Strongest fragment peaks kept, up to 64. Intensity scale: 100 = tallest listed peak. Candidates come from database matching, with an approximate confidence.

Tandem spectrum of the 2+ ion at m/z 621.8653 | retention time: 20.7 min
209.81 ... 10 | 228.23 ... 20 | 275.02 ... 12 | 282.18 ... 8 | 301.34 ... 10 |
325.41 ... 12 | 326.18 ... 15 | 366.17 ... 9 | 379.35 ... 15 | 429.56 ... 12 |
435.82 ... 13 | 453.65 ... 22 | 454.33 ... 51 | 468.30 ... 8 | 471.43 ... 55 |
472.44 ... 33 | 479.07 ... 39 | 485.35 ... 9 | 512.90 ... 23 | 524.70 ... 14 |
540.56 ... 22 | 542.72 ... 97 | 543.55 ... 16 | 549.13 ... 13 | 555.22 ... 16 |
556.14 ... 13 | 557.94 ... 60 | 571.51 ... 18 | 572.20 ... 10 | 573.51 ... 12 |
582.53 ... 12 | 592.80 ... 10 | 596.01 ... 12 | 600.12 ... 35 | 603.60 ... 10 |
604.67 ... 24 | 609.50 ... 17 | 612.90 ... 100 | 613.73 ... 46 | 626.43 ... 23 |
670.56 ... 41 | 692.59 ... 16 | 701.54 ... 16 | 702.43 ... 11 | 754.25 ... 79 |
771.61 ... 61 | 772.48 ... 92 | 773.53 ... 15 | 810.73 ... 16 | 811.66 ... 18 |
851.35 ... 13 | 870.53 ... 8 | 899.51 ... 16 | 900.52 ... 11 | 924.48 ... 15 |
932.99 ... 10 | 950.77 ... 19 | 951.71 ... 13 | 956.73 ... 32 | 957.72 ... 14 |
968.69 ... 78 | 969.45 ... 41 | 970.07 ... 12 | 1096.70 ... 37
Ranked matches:
1) TGGAGGATKAPVKK (prob. 0.99)
PTMs: none
Formula: C53H95N17O17
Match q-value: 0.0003
Organism: Rhizobium leguminosarum
Measured neutral mass: 1241.716 Da
Residues whose order the peaks leave open: G2-A4, G5-A7, P11-V12
Identified fragments: {"471.43": "y4", "670.56": "y6", "771.61": "y7", "956.73": "y10", "479.07": "y10^2+", "571.51": "y13^2+", "701.54": "b9", "772.48": "b10", "968.69": "b12", "1096.70": "b13", "326.18": "b5-H2O", "454.33": "b7-H2O", "612.90": "prec-H2O^2+", "773.53": "b10 13C", "957.72": "y10 13C"}

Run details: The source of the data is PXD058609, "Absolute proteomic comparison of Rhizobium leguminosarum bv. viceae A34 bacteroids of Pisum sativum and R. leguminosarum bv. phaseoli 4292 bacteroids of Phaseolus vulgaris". The sample: material: root nodule bacteroids. Protease used: trypsin. Spectra were acquired by CID fragmentation; the instrument was LTQ Orbitrap. Low-resolution MS/MS; allow 0.5 m/z on fragment masses.